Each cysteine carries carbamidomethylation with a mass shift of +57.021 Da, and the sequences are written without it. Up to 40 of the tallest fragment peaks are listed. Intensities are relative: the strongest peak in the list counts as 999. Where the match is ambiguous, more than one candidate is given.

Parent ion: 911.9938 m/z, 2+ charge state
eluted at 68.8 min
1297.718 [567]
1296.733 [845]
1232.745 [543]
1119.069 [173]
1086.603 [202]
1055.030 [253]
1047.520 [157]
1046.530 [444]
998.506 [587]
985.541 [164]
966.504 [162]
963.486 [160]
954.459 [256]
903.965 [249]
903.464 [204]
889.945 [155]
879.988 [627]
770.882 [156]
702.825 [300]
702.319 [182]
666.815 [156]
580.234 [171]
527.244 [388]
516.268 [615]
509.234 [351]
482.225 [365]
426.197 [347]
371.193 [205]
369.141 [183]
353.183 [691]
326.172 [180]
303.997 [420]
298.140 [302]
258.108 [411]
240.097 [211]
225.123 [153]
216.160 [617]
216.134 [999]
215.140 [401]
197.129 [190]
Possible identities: {"PAEQTPLTALHM(+15.99)GSLIK": "favoured"}
Fragment annotation:
  985.541 y(9)
  1086.603 y(10)
  1296.733 y(12)
  298.140 b(3)
  426.197 b(4)
  527.244 b(5)
  509.234 b(5)-H2O
  879.988 parent-CH4SO 2+
  903.464 parent-NH3 2+
  903.965 parent-NH3 2+ M+1

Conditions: Material from Bos taurus was analysed. Sample conditions: material: hypothalamic arcuate nucleus. Enzyme: trypsin. How were the spectra acquired? On Q Exactive HF, using HCD.